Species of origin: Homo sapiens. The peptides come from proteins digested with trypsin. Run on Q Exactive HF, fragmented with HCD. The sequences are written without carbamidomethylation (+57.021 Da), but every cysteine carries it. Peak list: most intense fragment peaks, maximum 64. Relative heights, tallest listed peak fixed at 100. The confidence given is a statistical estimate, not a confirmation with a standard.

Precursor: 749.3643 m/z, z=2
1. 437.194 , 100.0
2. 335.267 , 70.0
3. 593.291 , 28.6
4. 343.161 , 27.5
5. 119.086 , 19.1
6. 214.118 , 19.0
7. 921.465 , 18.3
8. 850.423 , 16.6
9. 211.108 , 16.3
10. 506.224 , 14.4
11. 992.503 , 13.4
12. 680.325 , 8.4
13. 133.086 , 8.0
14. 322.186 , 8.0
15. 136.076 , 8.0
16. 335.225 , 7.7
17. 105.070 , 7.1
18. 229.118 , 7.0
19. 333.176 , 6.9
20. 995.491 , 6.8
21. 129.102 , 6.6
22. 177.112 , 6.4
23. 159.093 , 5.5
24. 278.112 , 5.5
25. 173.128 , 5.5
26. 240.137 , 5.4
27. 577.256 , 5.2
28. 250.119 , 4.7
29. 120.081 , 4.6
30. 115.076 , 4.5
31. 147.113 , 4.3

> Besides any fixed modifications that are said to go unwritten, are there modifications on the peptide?
Yes, modified as follows: acetylation on the N-terminus.

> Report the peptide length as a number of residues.
Its length is 14 residues.

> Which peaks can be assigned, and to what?
147.113 is y1, 333.176 is y3, 593.291 is y5, 680.325 is y6, 850.423 is y8, 921.465 is y9, 992.503 is y10, 229.118 is b2, 343.161 is b3, 506.224 is b4, 577.256 is b5, 129.102 is y1-H2O, 211.108 is b2-H2O, 136.076 is Y immonium

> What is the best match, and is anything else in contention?
[Acetyl]-SVNYAAGLSPYADK
Conf.: 99%

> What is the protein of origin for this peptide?
NAD-dependent protein deacylase sirtuin-6 (SIRT6, Q8N6T7), residues 2 to 15.

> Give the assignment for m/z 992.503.
The peak at m/z 992.503 is the ion y10, which here means the last 10 residues (AAGLSPYADK), charge 1+.

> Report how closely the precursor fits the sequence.
Computed m/z 749.3646, giving -0.5 ppm error.

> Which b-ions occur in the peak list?
b2, b3, b4 and b5.